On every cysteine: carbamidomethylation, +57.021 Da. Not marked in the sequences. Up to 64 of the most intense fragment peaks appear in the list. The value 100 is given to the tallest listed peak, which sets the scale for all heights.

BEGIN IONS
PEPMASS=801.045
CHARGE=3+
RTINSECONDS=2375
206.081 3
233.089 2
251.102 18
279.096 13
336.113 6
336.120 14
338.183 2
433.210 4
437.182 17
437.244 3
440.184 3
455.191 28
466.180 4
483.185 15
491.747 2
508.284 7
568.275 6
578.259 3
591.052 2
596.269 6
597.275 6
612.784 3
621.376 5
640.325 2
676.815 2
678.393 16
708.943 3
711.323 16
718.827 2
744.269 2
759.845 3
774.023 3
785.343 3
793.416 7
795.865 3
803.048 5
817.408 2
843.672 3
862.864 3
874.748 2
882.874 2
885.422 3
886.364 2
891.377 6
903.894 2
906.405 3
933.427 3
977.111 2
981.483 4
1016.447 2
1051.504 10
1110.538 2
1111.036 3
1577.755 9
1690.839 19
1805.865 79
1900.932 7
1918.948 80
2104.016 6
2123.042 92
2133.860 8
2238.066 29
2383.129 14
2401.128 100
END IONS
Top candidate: YDGFIDLRPTGDEEDGLAVYR
Confidence in the match: confident
Other contenders: none in contention
Chemical formula: C106H157N27O37; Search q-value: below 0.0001; Protein match: TonB-dependent receptor (CCNA_00214, A0A0H3C421); Location: 515-535; Species: Caulobacter vibrioides; Observed mass: 2400.113 Da; Order taken from the database: P9-D12, Y20-R21
Peaks accounted for: 251.102 -> a2 | 279.096 -> b2 | 336.120 -> b3 | 338.183 -> y2 | 433.210 -> int DGFI | 437.244 -> y3 | 455.191 -> a4 | 483.185 -> b4 | 508.284 -> y4 | 568.275 -> a5 | 578.259 -> b5-H2O | 596.269 -> b5 | 621.376 -> y5 | 678.393 -> y6 | 711.323 -> y13²⁺ | 793.416 -> y7 | 795.865 -> b14-H2O²⁺ | 1051.504 -> y9 | 1110.538 -> y20-H2O²⁺ | 1111.036 -> y20-NH3²⁺ | 1577.755 -> y14 | 1690.839 -> y15 | 1805.865 -> y16 | 1900.932 -> y17-H2O | 1918.948 -> y17 | 2123.042 -> y19 | 2238.066 -> y20 | 2401.128 -> prec

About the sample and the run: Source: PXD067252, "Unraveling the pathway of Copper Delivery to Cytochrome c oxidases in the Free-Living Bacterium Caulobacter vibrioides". Organism: Caulobacter vibrioides NA1000. The sample: strain: NA1000; material: whole cells. The enzyme used for digestion was trypsin. These spectra were measured on timsTOF Pro.